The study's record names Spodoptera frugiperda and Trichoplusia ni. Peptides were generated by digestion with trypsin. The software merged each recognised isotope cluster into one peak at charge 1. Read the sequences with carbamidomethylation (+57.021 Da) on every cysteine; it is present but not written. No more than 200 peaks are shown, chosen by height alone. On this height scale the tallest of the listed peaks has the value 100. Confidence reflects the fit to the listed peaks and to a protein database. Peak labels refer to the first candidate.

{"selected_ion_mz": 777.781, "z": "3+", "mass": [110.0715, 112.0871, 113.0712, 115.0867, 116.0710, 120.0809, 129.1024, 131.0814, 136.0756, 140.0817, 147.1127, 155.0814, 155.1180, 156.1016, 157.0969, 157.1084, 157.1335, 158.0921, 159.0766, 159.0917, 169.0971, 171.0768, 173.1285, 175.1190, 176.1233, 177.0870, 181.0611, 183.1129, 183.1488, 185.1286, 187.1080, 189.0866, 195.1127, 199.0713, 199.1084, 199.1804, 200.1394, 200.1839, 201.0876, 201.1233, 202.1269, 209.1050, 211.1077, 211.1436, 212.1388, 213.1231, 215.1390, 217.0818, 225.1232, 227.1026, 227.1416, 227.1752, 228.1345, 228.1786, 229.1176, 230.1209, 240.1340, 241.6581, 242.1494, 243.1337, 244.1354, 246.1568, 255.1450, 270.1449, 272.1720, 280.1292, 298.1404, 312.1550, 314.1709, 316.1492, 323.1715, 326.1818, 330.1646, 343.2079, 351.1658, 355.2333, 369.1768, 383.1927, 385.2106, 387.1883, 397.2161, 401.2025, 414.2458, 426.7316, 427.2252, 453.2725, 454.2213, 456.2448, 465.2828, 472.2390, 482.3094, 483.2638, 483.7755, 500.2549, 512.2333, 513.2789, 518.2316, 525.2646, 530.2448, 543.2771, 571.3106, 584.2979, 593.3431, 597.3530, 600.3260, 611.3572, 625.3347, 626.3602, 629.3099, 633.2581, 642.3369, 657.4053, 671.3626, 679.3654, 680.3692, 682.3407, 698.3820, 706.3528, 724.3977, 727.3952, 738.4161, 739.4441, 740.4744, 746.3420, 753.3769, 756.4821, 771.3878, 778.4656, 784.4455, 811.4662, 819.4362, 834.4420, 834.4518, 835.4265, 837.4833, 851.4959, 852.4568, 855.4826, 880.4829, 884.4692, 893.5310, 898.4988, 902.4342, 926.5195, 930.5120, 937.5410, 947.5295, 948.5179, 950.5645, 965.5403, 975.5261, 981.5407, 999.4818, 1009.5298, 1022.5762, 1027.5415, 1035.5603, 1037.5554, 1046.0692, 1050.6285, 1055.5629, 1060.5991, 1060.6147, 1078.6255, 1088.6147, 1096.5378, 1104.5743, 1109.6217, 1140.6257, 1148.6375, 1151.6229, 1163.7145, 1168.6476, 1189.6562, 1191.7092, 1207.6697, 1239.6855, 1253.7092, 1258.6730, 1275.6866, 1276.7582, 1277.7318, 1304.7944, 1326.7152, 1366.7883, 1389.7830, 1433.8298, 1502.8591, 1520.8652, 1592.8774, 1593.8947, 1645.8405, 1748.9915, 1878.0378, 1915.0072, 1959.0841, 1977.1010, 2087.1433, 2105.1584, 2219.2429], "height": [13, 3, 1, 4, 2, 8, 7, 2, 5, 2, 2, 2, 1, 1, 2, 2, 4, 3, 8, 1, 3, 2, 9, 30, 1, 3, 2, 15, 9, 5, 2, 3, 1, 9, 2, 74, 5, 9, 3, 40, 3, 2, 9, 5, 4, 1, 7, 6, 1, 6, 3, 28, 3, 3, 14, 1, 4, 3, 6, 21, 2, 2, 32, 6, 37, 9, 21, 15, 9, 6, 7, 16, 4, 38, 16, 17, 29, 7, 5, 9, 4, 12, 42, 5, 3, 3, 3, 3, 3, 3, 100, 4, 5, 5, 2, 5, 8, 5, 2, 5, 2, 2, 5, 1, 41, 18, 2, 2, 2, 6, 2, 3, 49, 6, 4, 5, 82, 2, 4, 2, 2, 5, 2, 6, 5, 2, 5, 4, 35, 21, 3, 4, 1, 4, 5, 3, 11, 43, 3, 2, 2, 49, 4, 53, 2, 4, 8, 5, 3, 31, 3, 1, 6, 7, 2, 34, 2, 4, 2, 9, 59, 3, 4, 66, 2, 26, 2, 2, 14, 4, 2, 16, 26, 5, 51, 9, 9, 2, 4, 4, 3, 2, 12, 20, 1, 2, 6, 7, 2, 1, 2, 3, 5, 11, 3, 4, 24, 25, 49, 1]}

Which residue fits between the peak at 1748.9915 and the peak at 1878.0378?
The gap amounts to 129.0463; the matching residue is glutamate (E) at residue mass 129.0426.

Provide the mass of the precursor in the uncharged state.
The neutral mass is 2330.321 Da, from (m/z − 1.00728) × 3.

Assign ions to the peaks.
y4 482.3094, y6 698.3820, a2 199.1804, b9 1078.6255, b10 1191.7092, y18 2105.1584, y8 898.4988, SL internal 201.1233, y2 272.1720, y9 1027.5415, y2-NH3 255.1450, b8 965.5403, y1 175.1190, b2 227.1752, y18-H2O 2087.1433, y17 1977.1010, EL internal 243.1337, y7 811.4662, y5 611.3572, b3 355.2333, a10 1163.7145, SL-H2O internal 183.1129, LES-H2O internal 312.1550, VE internal 229.1176, y10 1140.6257, b11 1304.7944, y16 1878.0378, a9 1050.6285, PI-CO internal 183.1488, SL-CO internal 173.1285, VE-H2O internal 211.1077, a2 isotope 200.1839, ES-H2O internal 199.0713, b8-H2O 947.5295, y9-H2O 1009.5298, b13-H2O 1502.8591, EL-CO internal 215.1390, ES internal 217.0818, b12 1433.8298, IQ internal 242.1494, PE internal 227.1026, PI internal 211.1436, b6 739.4441, y5-H2O 593.3431, y15 1748.9915, QVER internal 513.2789, b8-NH3 948.5179, QV-CO internal 200.1394, b9-H2O 1060.6147, y17-H2O 1959.0841, LES internal 330.1646, a8 937.5410, b2 isotope 228.1786, y8-H2O 880.4829, SL internal isotope 202.1269, y4++ 241.6581, y1-NH3 158.0921, QV internal 228.1345, immonium R-NH3 112.0871, y4-NH3 465.2828, PELL internal 453.2725, ES-CO internal 189.0866, y11 1253.7092, EL internal isotope 244.1354, y1-H2O 157.1084, b13 1520.8652, PE-CO internal 199.1084, y19++ 1109.6217, y16-H2O++ 930.5120, y1 isotope 176.1233, y14 1592.8774, y12 1366.7883, EL-H2O internal 225.1232, VE internal isotope 230.1209

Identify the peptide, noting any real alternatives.
LIQVERPELLLESLSEPIPR
Assignment confidence: almost certain

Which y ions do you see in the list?
y1, y2, y4, y5, y6, y7, y8, y9, y10, y11, y12, y14, y15, y16, y17, y18 and y19.

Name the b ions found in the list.
b2, b3, b6, b8, b9, b10, b11, b12 and b13.

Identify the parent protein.
non-specific serine/threonine protein kinase (LOC118277362, A0A9R0EWR4, Spodoptera frugiperda), residues 734 to 753 (not unique: other genes encoding it, 1).

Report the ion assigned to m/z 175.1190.
m/z 175.1190: y1, the last residue (R), charge 1+.